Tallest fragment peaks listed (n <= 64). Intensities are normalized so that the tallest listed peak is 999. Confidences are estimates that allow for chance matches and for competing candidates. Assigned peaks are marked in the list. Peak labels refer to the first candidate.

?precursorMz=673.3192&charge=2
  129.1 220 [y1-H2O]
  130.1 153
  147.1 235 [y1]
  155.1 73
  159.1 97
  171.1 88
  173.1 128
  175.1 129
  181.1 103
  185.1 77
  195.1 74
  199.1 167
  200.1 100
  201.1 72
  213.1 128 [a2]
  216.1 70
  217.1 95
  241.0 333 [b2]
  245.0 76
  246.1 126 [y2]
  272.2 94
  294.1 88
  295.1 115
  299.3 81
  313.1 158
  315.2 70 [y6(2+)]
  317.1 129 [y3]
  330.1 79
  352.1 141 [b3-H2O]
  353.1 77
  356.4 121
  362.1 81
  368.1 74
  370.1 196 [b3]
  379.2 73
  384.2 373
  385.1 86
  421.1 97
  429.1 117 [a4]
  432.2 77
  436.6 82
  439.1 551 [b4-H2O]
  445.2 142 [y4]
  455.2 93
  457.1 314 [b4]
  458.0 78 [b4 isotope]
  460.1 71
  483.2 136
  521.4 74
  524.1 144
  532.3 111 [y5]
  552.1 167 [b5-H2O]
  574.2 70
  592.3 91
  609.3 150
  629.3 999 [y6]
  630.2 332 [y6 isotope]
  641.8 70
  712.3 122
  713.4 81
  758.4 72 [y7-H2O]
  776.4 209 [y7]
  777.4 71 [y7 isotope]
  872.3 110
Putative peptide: [-17.0265]-QEESLM[+15.9949]PSQAVK
Assignment confidence: confident, 99%
Modifications: ammonia loss on the N-terminus and oxidation on M6
Mass error: +0.5 ppm
Source protein: EH domain-containing protein 1 (Ehd1, Q641Z6)
Location: 399-410
Organism: Rattus norvegicus
Observed mass: 1344.624 Da
Order not fixed by the main ion series: Q1-E2

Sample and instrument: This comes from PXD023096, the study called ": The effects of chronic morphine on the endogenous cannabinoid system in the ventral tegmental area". Source species: Rattus norvegicus. Ventral tegmental area tissue was lysed in RIPA buffer; 100 µg protein was run on SDS-PAGE, each lane cut into 7 slices, in-gel trypsin digested and C18 desalted. NanoLC-ESI-MS/MS in positive mode on an Orbitrap Fusion Lumos; label-free quantification in Progenesis QI. Experimental condition: strain: Sprague Dawley; material: ventral tegmental area tissue; extract: RIPA lysate, SDS-PAGE in-gel trypsin digest. What were the spectra measured on? Orbitrap Fusion Lumos. Expect fragment mass errors of up to 0.5 m/z.